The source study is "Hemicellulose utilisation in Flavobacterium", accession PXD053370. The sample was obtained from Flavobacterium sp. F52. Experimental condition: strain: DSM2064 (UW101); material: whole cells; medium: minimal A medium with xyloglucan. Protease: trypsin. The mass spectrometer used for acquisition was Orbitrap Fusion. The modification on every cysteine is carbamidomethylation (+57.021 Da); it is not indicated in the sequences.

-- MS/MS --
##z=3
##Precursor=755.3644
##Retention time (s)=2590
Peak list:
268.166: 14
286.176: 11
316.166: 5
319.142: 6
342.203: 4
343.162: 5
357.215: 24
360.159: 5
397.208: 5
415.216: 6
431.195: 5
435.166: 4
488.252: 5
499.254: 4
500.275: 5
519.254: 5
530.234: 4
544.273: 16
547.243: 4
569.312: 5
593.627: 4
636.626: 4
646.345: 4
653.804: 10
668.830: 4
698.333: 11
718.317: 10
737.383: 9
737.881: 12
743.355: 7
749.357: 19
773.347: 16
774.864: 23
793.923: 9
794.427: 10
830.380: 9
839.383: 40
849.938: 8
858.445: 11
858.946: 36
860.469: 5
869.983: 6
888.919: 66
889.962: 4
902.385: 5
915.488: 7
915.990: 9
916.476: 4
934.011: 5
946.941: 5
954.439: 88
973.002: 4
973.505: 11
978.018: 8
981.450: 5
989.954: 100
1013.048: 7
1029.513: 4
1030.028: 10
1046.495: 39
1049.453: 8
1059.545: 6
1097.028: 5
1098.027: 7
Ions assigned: b3-H2O at 268.166 | b3 at 286.176 | int LAM at 316.166 | int VEL at 342.203 | b4 at 357.215 | int MVE at 360.159 | y3 at 397.208 | int AMVE at 431.195 | b5 at 488.252 | int ELEK at 500.275 | y4 at 544.273 | b6-H2O at 569.312 | y10²⁺ at 653.804 | y11²⁺ at 718.317 | precursor-H2O³⁺ at 749.357 | y6 at 773.347 | y12²⁺ at 774.864 | y13-H2O²⁺ at 830.380 | y13²⁺ at 839.383 | y14²⁺ at 888.919 | y7 at 902.385 | y15²⁺ at 954.439 | y16-NH3²⁺ at 981.450 | y16²⁺ at 989.954 | y17²⁺ at 1046.495 | y8 at 1049.453 | y18²⁺ at 1097.028
Call: ATLAMVELEKEFENDFYSK [0.99]
Elemental formula: C102H154N22O34S
Mass error: -0.2 ppm
Matched intensity: 67%
Bonds covered: 14 of 18
Order taken from the database: K10-E11, N14-D15, Y17-K19